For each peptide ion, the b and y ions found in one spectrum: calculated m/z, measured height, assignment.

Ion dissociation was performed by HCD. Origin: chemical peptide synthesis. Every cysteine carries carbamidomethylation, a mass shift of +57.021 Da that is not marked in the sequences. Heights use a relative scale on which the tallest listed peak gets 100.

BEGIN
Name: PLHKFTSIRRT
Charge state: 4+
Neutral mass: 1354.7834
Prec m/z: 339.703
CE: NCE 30
       m/e    rel_int assignment
--------------------------------
   120.066          2         y1
   174.605          4     b3(2+)
   211.144          2         b2
   238.653          8     b4(2+)
   276.167          6         y2
   294.171          3     y7(3+)
   312.187          2     b5(2+)
   316.696         28     y5(2+)
   336.870          1     y8(3+)
   348.203          6         b3
   367.219         44     y6(2+)
   382.556         73     y9(3+)
   406.227          1     b7(2+)
   420.251         12    y10(3+)
   440.754        100     y7(2+)
   476.298          1         b4
   504.801         90     y8(2+)
   573.331         15     y9(2+)
   733.432          2         y6
END

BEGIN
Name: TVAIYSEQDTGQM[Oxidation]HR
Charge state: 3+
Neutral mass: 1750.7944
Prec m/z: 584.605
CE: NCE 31
       m/e    rel_int assignment
--------------------------------
   175.119         13         y1
   201.123         94         b2
   272.160         51         b3
   312.178         14         y2
   373.174          5     y6(2+)
   385.245          5         b4
   430.688          2     y7(2+)
   459.213          9         y3
   494.717         10     y8(2+)
   559.238         15     y9(2+)
   587.272          5         y4
   602.754         51    y10(2+)
   644.293         24         y5
   684.286        100    y11(2+)
   740.828         24    y12(2+)
   745.341         40         y6
   776.346         91    y13(2+)
   860.368         31         y7
   988.427         25         y8
  1117.469         12         y9
  1204.501         20        y10
  1367.564          9        y11
END

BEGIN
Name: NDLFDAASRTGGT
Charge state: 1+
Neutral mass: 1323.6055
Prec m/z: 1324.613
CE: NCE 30
       m/e    rel_int assignment
--------------------------------
   230.077          3         b2
   335.156          2         y4
   343.161          6         b3
   491.257          4         y5
   578.289          3         y6
   605.257          3         b5
   649.326          4         y7
   676.294          4         b6
   720.363        100         y8
   747.331          3         b7
   834.363          2         b8
   835.390          4         y9
   990.464          5         b9
  1095.543         61        y11
  1205.555          3        b12
END

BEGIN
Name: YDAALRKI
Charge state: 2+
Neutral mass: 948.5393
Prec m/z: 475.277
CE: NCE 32
       m/e    rel_int assignment
--------------------------------
   132.102          3         y1
   260.197          4         y2
   279.098         50         b2
   300.713          4     y5(2+)
   336.232         19     y6(2+)
   350.135         13         b3
   393.745         13     y7(2+)
   409.730          1     b7(2+)
   416.298         10         y3
   421.172          1         b4
   529.382         30         y4
   600.419         39         y5
   671.456        100         y6
   690.357          2         b6
   786.483         79         y7
   818.452          2         b7
END

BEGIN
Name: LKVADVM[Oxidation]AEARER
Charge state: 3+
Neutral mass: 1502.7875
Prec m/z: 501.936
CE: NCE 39
       m/e    rel_int assignment
--------------------------------
   175.119         95         y1
   242.186         60         b2
   266.154         55     y4(2+)
   304.162         15         y2
   330.675          5     y5(2+)
   341.255         40         b3
   366.193         25     y6(2+)
   439.711         10     y7(2+)
   489.245         65     y8(2+)
   531.300         30         y4
   546.759         20     y9(2+)
   582.277         90    y10(2+)
   600.824         40    b11(2+)
   631.812        100    y11(2+)
   660.342         10         y5
   695.859         10    y12(2+)
   731.379         20         y6
END

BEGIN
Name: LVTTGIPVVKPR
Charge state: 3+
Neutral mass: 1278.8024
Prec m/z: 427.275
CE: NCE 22
       m/e    rel_int assignment
--------------------------------
   213.160         23         b2
   272.172          1         y2
   314.207          2         b3
   348.232         23     y6(2+)
   400.267          1         y3
   404.774          1     y7(2+)
   433.285          9     y8(2+)
   483.808         11     y9(2+)
   499.335          3         y4
   534.332        100    y10(2+)
   583.866          8    y11(2+)
   695.456         40         y6
   865.562          3         y8
END

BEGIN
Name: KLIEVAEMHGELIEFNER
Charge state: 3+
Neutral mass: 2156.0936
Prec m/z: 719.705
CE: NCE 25
       m/e    rel_int assignment
--------------------------------
   175.119          7         y1
   242.186          8         b2
   355.270          5         b3
   526.284         18     b9(2+)
   554.795         15    b10(2+)
   565.273          6         y4
   619.316         24    b11(2+)
   622.307         16    y10(2+)
   675.858         25    b12(2+)
   687.827         21    y11(2+)
   694.315         23         y5
   732.400         15    b13(2+)
   783.461          7         b7
   787.867         28    y13(2+)
   796.921          5    b14(2+)
   807.400         23         y6
   837.401         16    y14(2+)
   901.923         41    y15(2+)
   914.502         13         b8
   920.484          6         y7
   958.465        100    y16(2+)
  1015.007         62    y17(2+)
  1106.548         30         y9
  1243.607          8        y10
END

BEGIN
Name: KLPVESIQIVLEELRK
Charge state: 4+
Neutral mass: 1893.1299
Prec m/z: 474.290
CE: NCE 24
       m/e    rel_int assignment
--------------------------------
   147.113         11         y1
   327.695         13     b6(2+)
   333.878          5     y8(3+)
   339.239         11         b3
   394.237         12     y6(2+)
   438.307         33         b4
   443.771         34     y7(2+)
   500.314         60     y8(2+)
   545.341          6         y4
   564.343        100     y9(2+)
   567.350         14         b5
   620.885         18    y10(2+)
   654.382         42         b6
   664.401         59    y11(2+)
   674.383         18         y5
   728.922         15    y12(2+)
   767.466         12         b7
   787.467         23         y6
   886.536         20         y7
   895.525          6         b8
   999.620          5         y8
END

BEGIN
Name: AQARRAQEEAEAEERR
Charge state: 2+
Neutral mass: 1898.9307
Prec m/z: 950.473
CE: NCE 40
       m/e    rel_int assignment
--------------------------------
   175.119        100         y1
   200.103          9         b2
   271.140          4         b3
   331.220         10         y2
   427.241         10         b4
   456.244          2     b8(2+)
   460.263          8         y3
   520.765          2     b9(2+)
   556.284          1    b10(2+)
   583.342          4         b5
   620.805          5    b11(2+)
   659.305          1    y11(2+)
   660.342          5         y5
   720.845          7    b13(2+)
   737.356          2    y12(2+)
   782.438          3         b7
   785.366          7    b14(2+)
   850.925          2    y14(2+)
   860.422          3         y7
   863.417         21    b15(2+)
   911.481         15         b8
   989.465          2         y8
  1040.523          4         b9
  1111.560          1        b10
  1240.603          5        b11
  1311.640          2        b12
  1317.603          2        y11
  1440.683          5        b13
  1569.725          4        b14
  1725.826          1        b15
END

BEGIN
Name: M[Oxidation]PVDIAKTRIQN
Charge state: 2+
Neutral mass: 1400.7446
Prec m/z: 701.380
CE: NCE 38
       m/e    rel_int assignment
--------------------------------
   133.061         12         y1
   245.095         40         b2
   261.119          7         y2
   344.164         44         b3
   374.203          1         y3
   380.227          4     y6(2+)
   415.746          5     y7(2+)
   459.191         27         b4
   472.288          6     y8(2+)
   514.781          2     b9(2+)
   529.801         16     y9(2+)
   530.305         18         y4
   572.275          6         b5
   579.336          9    y10(2+)
   627.862         23    y11(2+)
   631.352         51         y5
   635.353          3    b11(2+)
   643.312          3         b6
   759.447         46         y6
   830.484        100         y7
   943.568         53         y8
  1058.595         87         y9
  1141.640          3        b10
  1157.664         27        y10
  1254.716         13        y11
END